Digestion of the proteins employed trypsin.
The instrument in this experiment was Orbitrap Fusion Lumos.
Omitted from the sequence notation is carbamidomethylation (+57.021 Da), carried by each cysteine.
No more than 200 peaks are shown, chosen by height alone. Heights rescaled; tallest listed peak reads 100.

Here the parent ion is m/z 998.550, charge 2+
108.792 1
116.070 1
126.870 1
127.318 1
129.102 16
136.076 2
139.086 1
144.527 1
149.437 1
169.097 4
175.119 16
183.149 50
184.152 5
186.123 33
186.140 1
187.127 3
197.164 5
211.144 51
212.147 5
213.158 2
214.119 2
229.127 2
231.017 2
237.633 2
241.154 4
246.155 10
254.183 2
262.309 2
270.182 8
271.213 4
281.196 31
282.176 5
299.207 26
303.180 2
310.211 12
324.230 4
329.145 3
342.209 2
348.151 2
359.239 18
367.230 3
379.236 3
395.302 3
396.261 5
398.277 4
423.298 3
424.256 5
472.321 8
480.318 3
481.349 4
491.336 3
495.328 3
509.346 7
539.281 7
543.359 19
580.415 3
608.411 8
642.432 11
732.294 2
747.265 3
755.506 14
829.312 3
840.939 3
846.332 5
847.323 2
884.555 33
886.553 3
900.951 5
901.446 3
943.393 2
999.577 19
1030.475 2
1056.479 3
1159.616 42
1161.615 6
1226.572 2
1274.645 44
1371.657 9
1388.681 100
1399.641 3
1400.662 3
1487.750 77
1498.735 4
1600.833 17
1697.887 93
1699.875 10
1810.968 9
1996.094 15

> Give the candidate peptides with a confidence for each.
GKLPIVNDCDELVAIIAR, probability 0.99

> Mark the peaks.
175.119 y1, 246.155 y2, 359.239 y3, 472.321 y4, 543.359 y5, 642.432 y6, 755.506 y7, 884.555 y8, 1159.616 y10, 1274.645 y11, 1388.681 y12, 1487.750 y13, 1600.833 y14, 1697.887 y15, 1810.968 y16, 186.123 b2, 299.207 b3, 396.261 b4, 509.346 b5, 608.411 b6, 229.127 y2-NH3, 342.209 y3-NH3, 1371.657 y12-NH3, 840.939 y15-NH3++, 169.097 b2-NH3, 281.196 b3-H2O, 379.236 b4-NH3, 491.336 b5-H2O, 271.213 a3, 481.349 a5, 580.415 a6, 1996.094 p, 183.149 internal-LP-CO, 211.144 internal-LP, 213.158 internal-IV, 214.119 internal-VN, 310.211 internal-PIV, 324.230 internal-LPI, 329.145 internal-VND, 423.298 internal-LPIV, 424.256 internal-PIVN, 539.281 internal-PIVND, 184.152 internal-LP-CO isotope, 187.127 b2 isotope, 212.147 internal-LP isotope